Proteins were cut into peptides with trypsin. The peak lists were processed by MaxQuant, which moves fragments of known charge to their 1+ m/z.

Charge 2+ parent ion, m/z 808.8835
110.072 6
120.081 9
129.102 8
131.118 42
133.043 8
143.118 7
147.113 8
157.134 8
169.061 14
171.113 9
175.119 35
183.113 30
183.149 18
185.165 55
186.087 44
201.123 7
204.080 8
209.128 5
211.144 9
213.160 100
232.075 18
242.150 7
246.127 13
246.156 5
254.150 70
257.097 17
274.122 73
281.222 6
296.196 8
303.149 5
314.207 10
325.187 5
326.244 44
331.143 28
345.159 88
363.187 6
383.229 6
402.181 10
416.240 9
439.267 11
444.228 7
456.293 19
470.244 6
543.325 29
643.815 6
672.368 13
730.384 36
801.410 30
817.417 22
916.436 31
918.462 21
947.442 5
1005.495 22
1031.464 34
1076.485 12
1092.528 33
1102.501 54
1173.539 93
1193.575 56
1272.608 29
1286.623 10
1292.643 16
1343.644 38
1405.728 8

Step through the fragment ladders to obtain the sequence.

Precursor neutral mass is 1615.752 Da (m/z 808.8835, charge state 2+).

For the y series, read from the C-terminus and start from water plus a proton (19.018):
y1 175.119: +156.101 = R
y2 246.156: +71.037 = A
y4 456.293: +210.137 = a gap (could be L/I + P, in either order)
y5 543.325: +87.032 = S
y6 672.368: +129.043 = E
y7 801.410: +129.042 = E
y8 916.436: +115.026 = D
y9 1031.464: +115.028 = D
y10 1102.501: +71.037 = A
y11 1173.539: +71.038 = A
y12 1272.608: +99.069 = V
y13 1343.644: +71.036 = A
Intact peptide (MH+) less the final y ion: 273.12 = a gap (could be C(+57.02) + L/I, or S + W, in either order)

Starting from a proton (1.007), the b series reads from the N-terminus:
b2 274.122: +273.115 = a gap (could be C(+57.02) + L/I, or S + W, in either order)
b3 345.159: +71.037 = A
b4 444.228: +99.069 = V

Combined: [gap 273.115]AVAADDEES[gap 210.137]AR. These steps give only the mass of each gap.

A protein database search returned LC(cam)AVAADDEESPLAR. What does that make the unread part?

- LC(cam): calculated 273.115, observed 273.115
- PL: calculated 210.137, observed 210.137
The peptide's calculated mass is 1615.751 Da.

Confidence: firm, 99%
Peak annotations: 1173.539 = y11 | 345.159 = b3 | 274.122 = b2 | 1102.501 = y10 | 1343.644 = y13 | 175.119 = y1 | 1031.464 = y9 | 916.436 = y8 | 801.410 = y7 | 1272.608 = y12 | 543.325 = y5 | 331.143 = int(C(cam)AV) | 456.293 = y4 | 183.149 = int(PL-CO) | 232.075 = int(C(cam)A) | 672.368 = y6 | 246.127 = a2 | 439.267 = y4-NH3 | 402.181 = int(C(cam)AVA) | 211.144 = int(PL) | 171.113 = int(AV) | 133.043 = immonium C(cam) | 204.080 = int(C(cam)A-CO) | 242.150 = int(AVA) | 444.228 = b4 | 143.118 = int(AV-CO) | 246.156 = y2